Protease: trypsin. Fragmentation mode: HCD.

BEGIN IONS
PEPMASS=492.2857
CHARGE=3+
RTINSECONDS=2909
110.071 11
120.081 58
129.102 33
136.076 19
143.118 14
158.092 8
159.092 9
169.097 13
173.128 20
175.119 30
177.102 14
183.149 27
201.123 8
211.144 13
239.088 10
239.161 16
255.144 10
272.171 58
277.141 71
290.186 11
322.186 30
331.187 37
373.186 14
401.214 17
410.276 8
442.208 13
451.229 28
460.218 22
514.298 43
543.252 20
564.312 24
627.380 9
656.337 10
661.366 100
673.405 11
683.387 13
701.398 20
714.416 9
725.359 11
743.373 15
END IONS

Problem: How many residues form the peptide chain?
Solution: Number of residues: 13.

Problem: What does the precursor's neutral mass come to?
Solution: 1473.835 Da, which is the difference m/z − 1.00728 multiplied by 3.

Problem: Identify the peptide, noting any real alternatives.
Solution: {"KIPAFGSIPIEFR": 0.99}

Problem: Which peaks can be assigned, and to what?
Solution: 120.081 [immonium F] | 158.092 [y1-NH3] | 175.119 [y1] | 322.186 [y2] | 331.187 [y5++] | 373.186 [int PAFG] | 410.276 [b4] | 451.229 [y3] | 460.218 [int PAFGS] | 564.312 [y4] | 661.366 [y5] | 673.405 [a7] | 683.387 [b7-H2O] | 701.398 [b7]

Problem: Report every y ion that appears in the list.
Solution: y1, y2, y3, y4 and y5.